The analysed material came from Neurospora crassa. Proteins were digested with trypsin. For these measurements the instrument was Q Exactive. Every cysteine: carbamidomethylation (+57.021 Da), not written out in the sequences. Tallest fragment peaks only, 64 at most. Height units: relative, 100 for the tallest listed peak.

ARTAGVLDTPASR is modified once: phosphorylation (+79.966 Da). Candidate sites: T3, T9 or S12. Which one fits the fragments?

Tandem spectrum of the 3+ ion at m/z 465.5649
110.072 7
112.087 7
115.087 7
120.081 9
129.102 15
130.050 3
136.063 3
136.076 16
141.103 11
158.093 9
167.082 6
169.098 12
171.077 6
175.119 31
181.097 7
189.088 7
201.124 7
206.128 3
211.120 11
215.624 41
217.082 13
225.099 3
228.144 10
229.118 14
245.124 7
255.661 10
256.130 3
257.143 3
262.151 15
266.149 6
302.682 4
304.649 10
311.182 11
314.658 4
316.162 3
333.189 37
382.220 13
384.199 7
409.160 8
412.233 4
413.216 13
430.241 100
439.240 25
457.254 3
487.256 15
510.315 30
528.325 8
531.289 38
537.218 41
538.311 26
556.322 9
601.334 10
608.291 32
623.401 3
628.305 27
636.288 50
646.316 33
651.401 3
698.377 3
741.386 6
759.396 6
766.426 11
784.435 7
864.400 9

Result: site T3, ART(+79.97)AGVLDTPASR. A modification at T3 accounts for y5+ at 531.289, b5+ at 537.218 and b6+ at 636.288, whereas one at T9 does not. The modification must be on T3, not on S12, to fit y4++ at 215.624, y4+ at 430.241 and b6+ at 636.288.

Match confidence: 99%
Labelled peaks: 430.241 is y4+, 636.288 is b6+, 215.624 is y4++, 537.218 is b5+, 531.289 is y5+, 333.189 is y3+, 646.316 is y6+, 608.291 is a6+, 175.119 is y1+, 628.305 is y6-H2O+, 538.311 is b6-H3PO4+, 439.240 is b5-H3PO4+, 262.151 is y2+, 229.118 is internal-LD, 382.220 is b4-H3PO4+, 413.216 is y4-NH3+, 217.082 is internal-DT, 169.098 is internal-PA, 766.426 is b8-H3PO4+, 141.103 is internal-PA-CO, 311.182 is b3-H3PO4+, 211.120 is b2-NH3+, 228.144 is b2+, 158.093 is y1-NH3+, 864.400 is b8+, 409.160 is b3+, 245.124 is y2-NH3+, 112.087 is imm. R-NH3, 189.088 is internal-DT-CO, 201.124 is internal-LD-CO, 741.386 is y7-H2O+, 266.149 is y5++, 759.396 is y7+, 412.233 is y4-H2O+, 314.658 is y6-H2O++, 257.143 is y5-H2O++, 256.130 is internal-PAS, 316.162 is y3-NH3+